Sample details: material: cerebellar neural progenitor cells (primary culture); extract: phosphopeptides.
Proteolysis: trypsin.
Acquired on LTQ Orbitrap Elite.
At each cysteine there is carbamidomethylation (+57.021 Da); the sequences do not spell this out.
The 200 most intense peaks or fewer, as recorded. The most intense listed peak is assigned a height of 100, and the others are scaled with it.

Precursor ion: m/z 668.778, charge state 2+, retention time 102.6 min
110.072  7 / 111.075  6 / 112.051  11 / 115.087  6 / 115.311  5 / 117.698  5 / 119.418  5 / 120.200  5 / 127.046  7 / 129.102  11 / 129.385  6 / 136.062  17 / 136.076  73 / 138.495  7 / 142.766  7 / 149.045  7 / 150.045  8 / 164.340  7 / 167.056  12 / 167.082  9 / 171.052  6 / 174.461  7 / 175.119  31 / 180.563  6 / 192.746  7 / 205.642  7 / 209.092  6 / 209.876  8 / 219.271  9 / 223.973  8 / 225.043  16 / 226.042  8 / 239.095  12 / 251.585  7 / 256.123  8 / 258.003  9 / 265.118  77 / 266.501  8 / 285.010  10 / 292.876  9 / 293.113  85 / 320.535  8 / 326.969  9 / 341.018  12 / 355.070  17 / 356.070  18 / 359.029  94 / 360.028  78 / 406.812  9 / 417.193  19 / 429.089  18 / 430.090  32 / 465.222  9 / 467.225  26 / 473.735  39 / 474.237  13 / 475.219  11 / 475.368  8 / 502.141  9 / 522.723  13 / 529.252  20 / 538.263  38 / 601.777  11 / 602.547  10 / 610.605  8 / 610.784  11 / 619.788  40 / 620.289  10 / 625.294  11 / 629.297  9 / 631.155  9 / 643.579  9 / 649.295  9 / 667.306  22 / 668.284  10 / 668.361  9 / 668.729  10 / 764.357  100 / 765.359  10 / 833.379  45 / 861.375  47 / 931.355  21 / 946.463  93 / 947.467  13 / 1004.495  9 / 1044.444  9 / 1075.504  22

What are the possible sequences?
YEIS[Phospho]PEAYER, probability 0.99

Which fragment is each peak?
764.357 is y6 | 946.463 is y8-H3PO4 | 293.113 is b2 | 265.118 is a2 | 136.076 is immonium Y | 833.379 is y7-H3PO4 | 619.788 is p-H3PO4 2+ | 473.735 is y8-H3PO4 2+ | 538.263 is y4 | 175.119 is y1 | 467.225 is y3 | 1075.504 is y9-H3PO4 | 931.355 is y7 | 417.193 is y7-H3PO4 2+ | 947.467 is y8-H3PO4 13C | 474.237 is y8-H3PO4 2+ 13C | 522.723 is y8 2+ | 475.219 is b4-H3PO4 | 620.289 is p-H3PO4 2+ 13C | 765.359 is y6 13C | 1044.444 is y8 | 649.295 is y5-H2O

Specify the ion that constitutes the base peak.
For m/z 764.357, the assignment is y6: the last 6 residues (PEAYER), charge 1+.